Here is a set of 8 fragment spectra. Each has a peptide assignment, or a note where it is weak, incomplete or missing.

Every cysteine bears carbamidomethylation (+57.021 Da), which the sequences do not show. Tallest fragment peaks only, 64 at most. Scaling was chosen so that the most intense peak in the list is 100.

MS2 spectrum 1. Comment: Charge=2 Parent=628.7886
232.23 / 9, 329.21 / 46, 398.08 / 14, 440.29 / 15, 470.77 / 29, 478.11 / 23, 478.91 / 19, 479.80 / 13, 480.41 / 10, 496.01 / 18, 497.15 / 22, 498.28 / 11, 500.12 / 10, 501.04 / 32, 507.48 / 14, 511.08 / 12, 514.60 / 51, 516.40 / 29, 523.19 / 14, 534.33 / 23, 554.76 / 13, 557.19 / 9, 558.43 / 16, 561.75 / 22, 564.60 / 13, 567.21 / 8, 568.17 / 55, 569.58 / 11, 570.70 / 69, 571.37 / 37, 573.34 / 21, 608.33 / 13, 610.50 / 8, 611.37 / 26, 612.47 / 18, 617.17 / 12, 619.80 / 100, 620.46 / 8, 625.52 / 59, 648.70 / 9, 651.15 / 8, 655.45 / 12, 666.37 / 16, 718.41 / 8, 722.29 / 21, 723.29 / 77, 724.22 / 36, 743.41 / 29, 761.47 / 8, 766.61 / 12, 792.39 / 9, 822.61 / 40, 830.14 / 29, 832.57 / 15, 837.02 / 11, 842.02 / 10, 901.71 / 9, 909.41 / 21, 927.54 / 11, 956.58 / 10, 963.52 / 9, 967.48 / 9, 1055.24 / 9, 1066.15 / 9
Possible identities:
1. LSM[+15.9949]SVGGLS[+79.9663]PGR (confidence 0.99)
Elemental formula: C48H86N15O20PS | Matched intensity: 29%
Fragment annotation: 232.23 [y2], 329.21 [y3], 534.33 [b5], 573.34 [b6-H2O], 619.80 [precursor-H2O++], 666.37 [y6], 723.29 [y7], 724.22 [y7 13C], 743.41 [b8-H2O], 761.47 [b8], 909.41 [y9], 927.54 [b10-H3PO4]

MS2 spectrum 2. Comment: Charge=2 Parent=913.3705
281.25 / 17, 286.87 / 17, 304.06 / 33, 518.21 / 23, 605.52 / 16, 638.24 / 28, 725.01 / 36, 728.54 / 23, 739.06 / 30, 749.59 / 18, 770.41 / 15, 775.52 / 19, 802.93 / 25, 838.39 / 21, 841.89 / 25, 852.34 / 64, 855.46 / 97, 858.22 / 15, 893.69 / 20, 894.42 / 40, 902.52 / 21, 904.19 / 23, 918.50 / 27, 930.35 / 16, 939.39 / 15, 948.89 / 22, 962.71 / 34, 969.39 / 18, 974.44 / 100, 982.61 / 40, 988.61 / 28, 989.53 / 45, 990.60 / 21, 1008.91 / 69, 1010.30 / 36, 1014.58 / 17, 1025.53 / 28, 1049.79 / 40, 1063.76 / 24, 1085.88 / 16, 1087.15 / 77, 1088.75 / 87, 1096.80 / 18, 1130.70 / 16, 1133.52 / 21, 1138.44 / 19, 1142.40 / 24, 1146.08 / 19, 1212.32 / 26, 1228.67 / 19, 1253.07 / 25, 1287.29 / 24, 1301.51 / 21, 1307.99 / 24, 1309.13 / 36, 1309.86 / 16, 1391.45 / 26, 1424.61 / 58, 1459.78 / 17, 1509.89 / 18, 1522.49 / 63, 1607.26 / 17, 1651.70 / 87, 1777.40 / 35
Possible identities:
1. DDFFDVIS[+79.9663]CETLER (confidence 0.55)
2. DDFFDVISCET[+79.9663]LER (confidence 0.45)
The doubt is over which residue is modified.
Fragment annotation (first sequence): 304.06 [y2], 518.21 [y4], 725.01 [y11++], 739.06 [b6], 852.34 [b7], 904.19 [precursor-H2O++], 974.44 [y7], 989.53 [y8-H3PO4], 990.60 [y8-H3PO4 13C], 1087.15 [y8], 1301.51 [y10], 1391.45 [b11-H2O], 1424.61 [b12-H3PO4], 1522.49 [b12], 1651.70 [b13]

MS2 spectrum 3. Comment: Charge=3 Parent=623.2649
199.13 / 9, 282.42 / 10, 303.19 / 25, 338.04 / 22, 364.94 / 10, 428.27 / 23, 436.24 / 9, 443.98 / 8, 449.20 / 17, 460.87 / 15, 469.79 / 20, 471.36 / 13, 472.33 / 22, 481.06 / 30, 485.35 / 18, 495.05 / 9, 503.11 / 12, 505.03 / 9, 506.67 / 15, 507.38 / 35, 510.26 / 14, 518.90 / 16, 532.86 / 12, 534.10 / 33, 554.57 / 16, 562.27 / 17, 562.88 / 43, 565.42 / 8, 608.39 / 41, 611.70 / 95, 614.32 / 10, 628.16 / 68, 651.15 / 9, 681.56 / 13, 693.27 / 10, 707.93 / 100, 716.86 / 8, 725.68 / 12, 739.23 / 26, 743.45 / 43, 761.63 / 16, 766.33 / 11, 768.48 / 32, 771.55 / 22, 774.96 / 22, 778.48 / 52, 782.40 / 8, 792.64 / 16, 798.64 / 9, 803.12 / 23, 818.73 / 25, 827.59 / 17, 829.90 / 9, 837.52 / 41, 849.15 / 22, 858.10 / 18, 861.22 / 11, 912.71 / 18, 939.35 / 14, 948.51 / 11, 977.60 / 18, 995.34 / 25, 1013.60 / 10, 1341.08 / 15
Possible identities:
1. QSS[+79.9663]ACLGATGSCPAHGVK (confidence 0.60)
2. QS[+79.9663]SACLGATGSCPAHGVK (confidence 0.40)
The doubt is over which residue is modified.
Fragment annotation (first sequence): 199.13 [b2-NH3], 303.19 [y3], 428.27 [y8++ or b8++], 436.24 [b4-H2O], 469.79 [b9-H2O++], 507.38 [y10++ or b10++], 608.39 [y6], 614.32 [b5], 628.16 [y13++], 707.93 [y14++], 743.45 [y15++], 766.33 [b7-H2O], 768.48 [y7], 1013.60 [y10]

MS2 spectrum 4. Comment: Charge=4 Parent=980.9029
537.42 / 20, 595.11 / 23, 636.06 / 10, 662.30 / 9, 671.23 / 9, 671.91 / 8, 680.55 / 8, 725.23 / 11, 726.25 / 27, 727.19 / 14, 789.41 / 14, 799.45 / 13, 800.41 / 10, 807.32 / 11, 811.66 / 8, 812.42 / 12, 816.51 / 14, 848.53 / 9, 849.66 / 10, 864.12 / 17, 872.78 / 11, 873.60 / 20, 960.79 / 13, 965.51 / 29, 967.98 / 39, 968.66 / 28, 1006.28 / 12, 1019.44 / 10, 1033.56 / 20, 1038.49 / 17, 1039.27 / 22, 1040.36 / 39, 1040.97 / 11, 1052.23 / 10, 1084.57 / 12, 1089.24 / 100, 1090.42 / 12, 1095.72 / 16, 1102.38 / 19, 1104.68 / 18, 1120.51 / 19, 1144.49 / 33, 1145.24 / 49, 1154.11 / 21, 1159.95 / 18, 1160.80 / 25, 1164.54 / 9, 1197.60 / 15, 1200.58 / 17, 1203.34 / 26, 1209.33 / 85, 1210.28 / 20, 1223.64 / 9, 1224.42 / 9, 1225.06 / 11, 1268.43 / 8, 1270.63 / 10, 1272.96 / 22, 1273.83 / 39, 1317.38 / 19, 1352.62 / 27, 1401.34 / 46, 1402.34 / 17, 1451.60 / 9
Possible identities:
1. EGKPTM[+15.9949]M[+15.9949]PDTPAAQQEGEES[+79.9663]EDFDDFYTAYRPR (confidence 0.90)
Elemental formula: C163H239N42O65PS2 | Matched intensity: 35%
Fragment annotation: 537.42 [y8++], 662.30 [y5], 680.55 [b13++], 789.41 [b7-H2O], 807.32 [b7], 967.98 [y24+++], 1019.44 [b9], 1040.36 [y17-H3PO4++], 1089.24 [y17++], 1102.38 [b10-H2O], 1120.51 [b10], 1144.49 [y18-H2O++], 1200.58 [b11-NH3], 1270.63 [b12-H2O], 1317.38 [y21++], 1352.62 [y22++], 1401.34 [y23++], 1451.60 [y24++]

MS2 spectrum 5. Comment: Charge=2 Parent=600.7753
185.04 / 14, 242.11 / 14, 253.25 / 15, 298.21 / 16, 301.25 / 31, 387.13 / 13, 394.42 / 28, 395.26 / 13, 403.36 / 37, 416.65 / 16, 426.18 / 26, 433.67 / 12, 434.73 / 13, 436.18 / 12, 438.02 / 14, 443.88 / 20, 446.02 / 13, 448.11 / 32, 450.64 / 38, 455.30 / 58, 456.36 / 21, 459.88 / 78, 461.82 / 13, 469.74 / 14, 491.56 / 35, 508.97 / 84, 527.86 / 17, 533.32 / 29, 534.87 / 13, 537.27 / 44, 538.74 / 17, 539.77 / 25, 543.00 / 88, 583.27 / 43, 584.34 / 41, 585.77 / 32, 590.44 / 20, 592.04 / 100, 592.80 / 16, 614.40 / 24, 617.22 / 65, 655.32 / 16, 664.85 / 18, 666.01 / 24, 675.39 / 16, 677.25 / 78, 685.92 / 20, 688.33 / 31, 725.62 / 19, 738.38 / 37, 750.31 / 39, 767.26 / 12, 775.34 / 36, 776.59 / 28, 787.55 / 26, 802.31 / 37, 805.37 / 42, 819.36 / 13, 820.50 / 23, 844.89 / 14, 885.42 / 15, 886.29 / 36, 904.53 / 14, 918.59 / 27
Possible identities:
1. ALLQSAAM[+15.9949]GS[+79.9663]R (confidence 0.99)
Elemental formula: C45H82N15O19PS | Matched intensity: 39%
Fragment annotation: 185.04 [b2], 298.21 [b3], 301.25 [y3-H3PO4], 403.36 [y8-H3PO4++], 426.18 [b4], 448.11 [y4-H3PO4], 459.88 [y9-H3PO4++], 508.97 [y9++], 592.04 [precursor-H2O++], 617.22 [y5], 655.32 [b7], 677.25 [y7-H3PO4], 688.33 [y6], 775.34 [y7], 802.31 [b8], 805.37 [y8-H3PO4]

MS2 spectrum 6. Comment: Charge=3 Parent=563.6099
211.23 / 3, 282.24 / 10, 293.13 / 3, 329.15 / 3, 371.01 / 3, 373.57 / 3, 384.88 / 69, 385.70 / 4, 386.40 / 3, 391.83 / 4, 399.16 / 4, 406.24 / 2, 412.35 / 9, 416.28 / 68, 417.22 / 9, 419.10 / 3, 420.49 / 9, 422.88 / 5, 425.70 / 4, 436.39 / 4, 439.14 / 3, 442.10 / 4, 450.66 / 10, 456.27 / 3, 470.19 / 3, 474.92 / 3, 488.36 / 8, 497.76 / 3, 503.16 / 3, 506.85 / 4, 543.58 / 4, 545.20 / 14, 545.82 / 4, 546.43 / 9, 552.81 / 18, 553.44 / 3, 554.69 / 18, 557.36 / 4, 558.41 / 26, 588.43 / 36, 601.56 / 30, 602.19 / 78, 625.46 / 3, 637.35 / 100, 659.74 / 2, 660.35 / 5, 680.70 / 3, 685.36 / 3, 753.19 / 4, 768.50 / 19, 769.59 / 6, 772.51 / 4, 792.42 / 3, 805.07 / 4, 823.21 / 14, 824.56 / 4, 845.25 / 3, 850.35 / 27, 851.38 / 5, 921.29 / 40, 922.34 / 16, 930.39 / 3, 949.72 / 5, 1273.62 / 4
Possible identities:
1. [+42.0106]-SAHT[+79.9663]IAFAPLAAPSGR (confidence 0.55)
2. [+42.0106]-S[+79.9663]AHTIAFAPLAAPSGR (confidence 0.40)
The doubt is over which residue is modified.
Fragment annotation (first sequence): 211.23 [b4-H3PO4++], 384.88 [y8++], 412.35 [b8-H3PO4++], 416.28 [y4], 417.22 [y4 13C], 420.49 [y9++], 425.70 [b7++], 552.81 [b11-H3PO4++], 558.41 [y6], 588.43 [b12-H3PO4++], 602.19 [b11++], 637.35 [b12++], 680.70 [b14-H3PO4++], 685.36 [b6-H2O], 768.50 [y8], 769.59 [y8 13C], 850.35 [b7], 851.38 [b7 13C], 921.29 [b8], 922.34 [b8 13C], 1273.62 [b12]

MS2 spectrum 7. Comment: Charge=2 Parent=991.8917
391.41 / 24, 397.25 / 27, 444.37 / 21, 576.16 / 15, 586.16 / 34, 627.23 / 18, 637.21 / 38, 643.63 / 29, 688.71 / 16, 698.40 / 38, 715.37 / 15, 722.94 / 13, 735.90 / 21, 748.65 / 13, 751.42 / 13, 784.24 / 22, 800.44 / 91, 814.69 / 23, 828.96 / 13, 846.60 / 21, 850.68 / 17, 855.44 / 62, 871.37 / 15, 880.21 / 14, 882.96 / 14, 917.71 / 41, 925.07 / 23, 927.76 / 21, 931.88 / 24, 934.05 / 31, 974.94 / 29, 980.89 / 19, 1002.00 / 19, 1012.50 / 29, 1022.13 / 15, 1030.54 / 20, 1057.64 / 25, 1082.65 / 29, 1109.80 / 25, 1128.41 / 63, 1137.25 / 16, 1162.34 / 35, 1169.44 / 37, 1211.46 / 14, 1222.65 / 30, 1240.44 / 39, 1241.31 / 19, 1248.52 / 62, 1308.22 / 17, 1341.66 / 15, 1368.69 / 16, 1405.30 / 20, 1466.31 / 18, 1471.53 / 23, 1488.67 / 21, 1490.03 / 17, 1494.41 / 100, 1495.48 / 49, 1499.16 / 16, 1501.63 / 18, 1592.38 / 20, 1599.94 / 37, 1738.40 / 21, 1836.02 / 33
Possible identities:
1. [+42.0106]-S[+79.9663]VGEFTASNIAM[+15.9949]DMDEK (confidence 0.95)
Elemental formula: C78H124N19O35PS2 | Matched intensity: 33%
Fragment annotation: 397.25 [b4-H3PO4], 637.21 [y5], 735.90 [y13-H2O++], 784.24 [y6], 800.44 [y14-H2O++], 828.96 [y15-H2O++], 855.44 [y7], 1030.54 [b10-H3PO4], 1128.41 [b10], 1169.44 [y10], 1240.44 [y11], 1241.31 [y11 13C], 1248.52 [b12-H3PO4], 1341.66 [y12], 1471.53 [y13-NH3], 1488.67 [y13]

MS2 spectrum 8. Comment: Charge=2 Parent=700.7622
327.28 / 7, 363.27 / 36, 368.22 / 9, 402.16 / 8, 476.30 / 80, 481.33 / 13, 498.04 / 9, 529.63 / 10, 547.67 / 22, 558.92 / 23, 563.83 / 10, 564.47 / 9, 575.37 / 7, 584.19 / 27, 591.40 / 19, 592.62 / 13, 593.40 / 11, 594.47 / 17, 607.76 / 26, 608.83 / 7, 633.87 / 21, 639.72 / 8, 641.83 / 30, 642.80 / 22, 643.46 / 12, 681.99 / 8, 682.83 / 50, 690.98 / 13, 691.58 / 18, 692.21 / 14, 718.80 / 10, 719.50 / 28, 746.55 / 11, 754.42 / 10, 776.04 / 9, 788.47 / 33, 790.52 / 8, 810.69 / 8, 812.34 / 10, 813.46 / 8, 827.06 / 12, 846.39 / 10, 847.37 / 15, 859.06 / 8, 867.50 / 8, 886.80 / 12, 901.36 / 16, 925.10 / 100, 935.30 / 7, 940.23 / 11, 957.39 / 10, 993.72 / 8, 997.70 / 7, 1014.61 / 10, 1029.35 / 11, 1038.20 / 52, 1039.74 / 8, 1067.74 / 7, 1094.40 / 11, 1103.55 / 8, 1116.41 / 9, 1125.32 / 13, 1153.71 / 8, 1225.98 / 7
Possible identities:
1. [-17.0265]-QPYT[+79.9663]EY[+79.9663]ISTR (confidence 0.99)
Elemental formula: C56H83N13O25P2 | Matched intensity: 35%
Fragment annotation: 363.27 [y3], 476.30 [y4], 584.19 [b5-H3PO4], 719.50 [y5], 925.10 [b6], 940.23 [b7-H3PO4], 1029.35 [y7], 1038.20 [b7], 1094.40 [y8-H3PO4], 1125.32 [b8]

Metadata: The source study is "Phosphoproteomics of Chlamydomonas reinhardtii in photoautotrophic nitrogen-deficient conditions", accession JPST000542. The study asks which phosphorylation events depend on the kinase TAR1 in Chlamydomonas reinhardtii under photoautotrophic nitrogen-deficient conditions with air containing 5% CO2. Wild type, the tar1-1 mutant and a third line (C1, probably a complemented line) were sampled at 0, 0.5 and 6 h, with four replicates each, for phosphoproteomics. Enzyme used for proteolysis: trypsin. Instrument of acquisition: LTQ Orbitrap. Fragment m/z values are accurate only to about 0.5.